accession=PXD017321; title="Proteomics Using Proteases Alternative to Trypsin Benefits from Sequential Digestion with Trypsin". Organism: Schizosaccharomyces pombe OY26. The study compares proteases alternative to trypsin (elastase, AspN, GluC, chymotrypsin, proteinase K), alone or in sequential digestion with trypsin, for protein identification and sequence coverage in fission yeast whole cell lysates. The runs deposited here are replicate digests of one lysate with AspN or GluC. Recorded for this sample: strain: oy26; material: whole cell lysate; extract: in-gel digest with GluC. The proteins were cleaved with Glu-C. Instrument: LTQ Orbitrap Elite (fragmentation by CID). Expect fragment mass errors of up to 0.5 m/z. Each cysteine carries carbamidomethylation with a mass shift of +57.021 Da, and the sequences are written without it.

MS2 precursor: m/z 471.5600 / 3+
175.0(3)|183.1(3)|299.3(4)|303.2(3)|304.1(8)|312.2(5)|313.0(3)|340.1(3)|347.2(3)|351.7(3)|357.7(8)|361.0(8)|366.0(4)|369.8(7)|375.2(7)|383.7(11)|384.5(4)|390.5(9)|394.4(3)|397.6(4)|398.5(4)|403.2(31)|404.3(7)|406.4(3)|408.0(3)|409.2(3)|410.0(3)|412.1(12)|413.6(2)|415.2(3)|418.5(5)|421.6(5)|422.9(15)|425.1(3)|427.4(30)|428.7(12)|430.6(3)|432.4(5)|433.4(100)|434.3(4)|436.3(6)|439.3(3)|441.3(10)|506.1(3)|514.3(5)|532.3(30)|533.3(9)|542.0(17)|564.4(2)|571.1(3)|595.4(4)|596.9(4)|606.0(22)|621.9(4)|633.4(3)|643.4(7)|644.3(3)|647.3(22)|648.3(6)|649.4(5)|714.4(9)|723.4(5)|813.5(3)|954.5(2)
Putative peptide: DSKKGSYDEVRE (confidence 0.99)
Elemental formula: C58H93N17O24
Error: +0.2 ppm
From protein: Fimbrin (fim1, O59945)
Residues: 47-58
Precursor neutral mass: 1411.658 Da
Ions assigned: y11^3 at 433.4 | y3 at 403.2 | y4 at 532.3 | y11-H2O^3 at 427.4 | y5 at 647.3 | y10^2 at 606.0 | y9^2 at 542.0 | b11^3 at 422.9 | b7^2 at 383.7 | b8^2 or b4-H2O at 441.3 | y4 M+1 at 533.3 | y2 at 304.1 | y3 M+1 at 404.3 | y5 M+1 at 648.3 | y4-H2O at 514.3 | b11^2 at 633.4 | a3 at 303.2 | y8 at 954.5